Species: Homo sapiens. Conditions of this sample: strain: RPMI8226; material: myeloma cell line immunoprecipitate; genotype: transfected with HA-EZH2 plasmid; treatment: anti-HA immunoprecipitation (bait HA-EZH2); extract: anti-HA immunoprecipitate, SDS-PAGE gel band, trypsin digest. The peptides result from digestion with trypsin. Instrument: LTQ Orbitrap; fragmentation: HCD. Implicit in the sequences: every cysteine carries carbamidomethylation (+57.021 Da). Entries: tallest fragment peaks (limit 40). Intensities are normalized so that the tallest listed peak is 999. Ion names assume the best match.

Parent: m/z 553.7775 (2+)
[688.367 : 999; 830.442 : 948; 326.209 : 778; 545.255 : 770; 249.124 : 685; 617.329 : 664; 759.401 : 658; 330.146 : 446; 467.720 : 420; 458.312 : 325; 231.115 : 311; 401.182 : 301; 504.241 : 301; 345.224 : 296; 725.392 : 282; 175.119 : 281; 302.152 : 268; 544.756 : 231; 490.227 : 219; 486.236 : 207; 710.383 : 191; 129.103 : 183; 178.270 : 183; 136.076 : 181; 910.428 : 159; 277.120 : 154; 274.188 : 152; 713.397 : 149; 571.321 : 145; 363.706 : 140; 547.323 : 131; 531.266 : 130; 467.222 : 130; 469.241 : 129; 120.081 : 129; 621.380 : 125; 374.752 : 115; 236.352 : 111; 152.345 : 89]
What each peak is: [(688.367, "y(6)"), (830.442, "y(8)"), (249.124, "a(2)"), (617.329, "y(5)"), (759.401, "y(7)"), (330.146, "b(3)-H2O"), (401.182, "b(4)-H2O"), (504.241, "y(4)"), (175.119, "y(1)"), (490.227, "b(5)"), (486.236, "y(4)-H2O"), (277.120, "b(2)"), (120.081, "imm F")]
Possible peptides:
#1 EFAAALT[Formyl]AER - 0.85
Explained intensity: 49%
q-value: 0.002
Source protein: Histone-lysine N-methyltransferase EZH2 (EZH2, Q15910)
Location: 333-342
Measured neutral mass: 1105.540 Da
Stretches of unproven order: E1-F2, T7-E9